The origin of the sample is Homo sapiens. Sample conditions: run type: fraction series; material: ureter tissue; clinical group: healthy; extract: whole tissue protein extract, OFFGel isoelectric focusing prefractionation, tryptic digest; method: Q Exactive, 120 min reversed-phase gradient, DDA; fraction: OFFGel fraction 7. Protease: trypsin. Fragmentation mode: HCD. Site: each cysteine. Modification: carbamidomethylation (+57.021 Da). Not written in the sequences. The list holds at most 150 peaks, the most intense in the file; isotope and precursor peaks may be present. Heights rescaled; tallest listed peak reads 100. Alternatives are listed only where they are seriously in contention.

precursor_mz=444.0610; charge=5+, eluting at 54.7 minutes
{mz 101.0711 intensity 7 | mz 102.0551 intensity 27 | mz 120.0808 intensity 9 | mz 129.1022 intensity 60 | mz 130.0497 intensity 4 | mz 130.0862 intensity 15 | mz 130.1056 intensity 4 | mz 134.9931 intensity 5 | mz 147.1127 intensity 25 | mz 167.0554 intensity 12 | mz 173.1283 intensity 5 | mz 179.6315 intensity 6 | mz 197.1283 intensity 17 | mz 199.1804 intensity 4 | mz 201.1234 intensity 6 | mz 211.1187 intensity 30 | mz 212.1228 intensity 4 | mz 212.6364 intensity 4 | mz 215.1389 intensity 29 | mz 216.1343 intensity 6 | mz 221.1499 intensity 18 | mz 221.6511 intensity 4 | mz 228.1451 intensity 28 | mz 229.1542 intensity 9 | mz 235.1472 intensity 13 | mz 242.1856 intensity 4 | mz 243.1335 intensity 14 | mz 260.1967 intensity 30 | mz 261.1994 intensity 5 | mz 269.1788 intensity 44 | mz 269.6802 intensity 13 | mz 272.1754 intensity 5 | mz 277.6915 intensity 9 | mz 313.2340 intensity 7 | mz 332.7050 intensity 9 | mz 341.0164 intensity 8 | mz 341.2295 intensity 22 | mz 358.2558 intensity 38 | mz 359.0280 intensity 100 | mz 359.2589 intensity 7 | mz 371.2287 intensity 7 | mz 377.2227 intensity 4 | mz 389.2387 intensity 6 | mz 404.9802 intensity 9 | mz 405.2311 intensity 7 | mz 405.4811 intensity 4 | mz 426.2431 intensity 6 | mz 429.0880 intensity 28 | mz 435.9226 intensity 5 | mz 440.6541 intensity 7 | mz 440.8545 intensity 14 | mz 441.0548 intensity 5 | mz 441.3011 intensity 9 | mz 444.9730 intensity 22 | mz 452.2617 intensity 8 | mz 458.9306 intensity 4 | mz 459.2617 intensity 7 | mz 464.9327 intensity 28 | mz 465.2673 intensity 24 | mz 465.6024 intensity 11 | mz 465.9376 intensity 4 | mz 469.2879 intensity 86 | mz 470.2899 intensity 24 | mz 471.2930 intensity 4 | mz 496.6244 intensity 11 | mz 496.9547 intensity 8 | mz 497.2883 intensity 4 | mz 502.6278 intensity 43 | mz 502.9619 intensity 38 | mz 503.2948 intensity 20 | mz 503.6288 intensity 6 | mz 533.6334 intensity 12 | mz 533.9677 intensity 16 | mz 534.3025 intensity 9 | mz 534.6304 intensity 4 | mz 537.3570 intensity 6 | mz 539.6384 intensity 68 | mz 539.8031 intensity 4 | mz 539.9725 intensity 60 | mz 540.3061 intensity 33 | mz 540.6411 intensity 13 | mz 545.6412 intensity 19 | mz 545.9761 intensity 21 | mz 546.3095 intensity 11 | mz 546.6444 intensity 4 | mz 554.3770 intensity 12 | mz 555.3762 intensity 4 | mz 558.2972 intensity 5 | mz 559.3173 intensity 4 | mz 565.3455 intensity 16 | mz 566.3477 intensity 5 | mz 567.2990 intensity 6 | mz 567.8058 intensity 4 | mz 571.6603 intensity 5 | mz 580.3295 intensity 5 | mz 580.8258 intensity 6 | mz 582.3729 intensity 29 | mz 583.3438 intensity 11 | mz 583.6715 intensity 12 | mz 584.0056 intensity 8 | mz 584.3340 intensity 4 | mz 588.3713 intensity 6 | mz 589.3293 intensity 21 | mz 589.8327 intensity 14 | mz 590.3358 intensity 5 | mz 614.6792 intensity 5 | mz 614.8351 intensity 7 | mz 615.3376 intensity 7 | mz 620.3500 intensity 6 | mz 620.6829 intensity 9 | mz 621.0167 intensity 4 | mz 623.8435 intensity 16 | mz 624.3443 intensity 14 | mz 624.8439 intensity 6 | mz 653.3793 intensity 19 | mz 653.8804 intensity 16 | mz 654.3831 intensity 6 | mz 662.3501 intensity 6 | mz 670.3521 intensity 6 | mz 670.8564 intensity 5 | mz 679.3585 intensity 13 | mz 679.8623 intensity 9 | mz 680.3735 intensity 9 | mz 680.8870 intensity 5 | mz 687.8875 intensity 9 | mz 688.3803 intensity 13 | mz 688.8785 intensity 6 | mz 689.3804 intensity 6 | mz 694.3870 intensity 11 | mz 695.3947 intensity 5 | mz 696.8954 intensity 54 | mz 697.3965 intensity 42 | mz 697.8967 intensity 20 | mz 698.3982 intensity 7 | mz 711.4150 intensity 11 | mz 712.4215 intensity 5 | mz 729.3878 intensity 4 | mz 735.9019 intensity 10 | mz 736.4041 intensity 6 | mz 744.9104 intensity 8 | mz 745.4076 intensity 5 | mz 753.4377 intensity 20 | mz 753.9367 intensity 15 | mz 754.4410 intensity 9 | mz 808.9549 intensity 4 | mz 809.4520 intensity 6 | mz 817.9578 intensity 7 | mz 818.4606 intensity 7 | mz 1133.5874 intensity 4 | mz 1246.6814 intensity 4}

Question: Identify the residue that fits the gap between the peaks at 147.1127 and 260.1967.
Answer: Difference 113.0840, in line with leucine or isoleucine (L/I) (residue mass 113.0841).

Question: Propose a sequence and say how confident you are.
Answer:
  ARLQLELSKVREEFKELK (99%)

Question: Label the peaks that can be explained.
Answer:
  101.0711 Imm-Q
  102.0551 Imm-E
  120.0808 Imm-F
  129.1022 y1-H2O
  130.0862 y1-NH3
  130.1056 y1-H2O M+1
  147.1127 y1
  173.1283 int(LS-CO)
  201.1234 int(LS)
  211.1187 b2-NH3
  212.1228 b2-NH3 M+1
  215.1389 int(LE-CO)
  216.1343 int(SK)
  228.1451 b2
  235.1472 b4++
  242.1856 y2-H2O
  243.1335 int(LE)
  260.1967 y2
  261.1994 y2 M+1
  313.2340 a3
  332.7050 y5++
  341.2295 b3
  371.2287 y3-H2O
  389.2387 y3
  435.9226 y10+++
  440.6541 parent-NH3^5
  440.8545 parent-NH3^5 M+1
  441.0548 parent-NH3^5 M+2
  452.2617 b4-NH3
  464.9327 y11+++
  465.2673 y11+++ M+1
  465.6024 y11+++ M+2
  465.9376 y11+++ M+3
  469.2879 b4
  470.2899 b4 M+1
  471.2930 b4 M+2
  502.6278 y12+++
  502.9619 y12+++ M+1
  503.2948 y12+++ M+2
  503.6288 y12+++ M+3
  539.8031 y8++
  545.6412 y13+++
  545.9761 y13+++ M+1
  546.3095 y13+++ M+2
  546.6444 y13+++ M+3
  554.3770 a5
  555.3762 a5 M+1
  565.3455 b5-NH3
  566.3477 b5-NH3 M+1
  580.3295 y9-H2O++
  580.8258 y9-H2O++ M+1
  582.3729 b5
  589.3293 y9++
  589.8327 y9++ M+1
  590.3358 y9++ M+2
  653.3793 y10++
  653.8804 y10++ M+1
  654.3831 y10++ M+2
  687.8875 y11-H2O++
  688.3803 y11-NH3++
  688.8785 y11-NH3++ M+1
  689.3804 y11-NH3++ M+2
  694.3870 b6-NH3
  695.3947 b6-NH3 M+1
  696.8954 y11++
  697.3965 y11++ M+1
  697.8967 y11++ M+2
  698.3982 y11++ M+3
  711.4150 b6
  712.4215 b6 M+1
  753.4377 y12++
  753.9367 y12++ M+1
  754.4410 y12++ M+2
  808.9549 y13-H2O++
  809.4520 y13-NH3++
  817.9578 y13++
  818.4606 y13++ M+1

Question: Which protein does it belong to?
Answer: Prelamin-A/C (LMNA, P02545), residues 100 to 117.

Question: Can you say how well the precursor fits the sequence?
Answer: The expected m/z is 444.0610, making the error -0.1 ppm.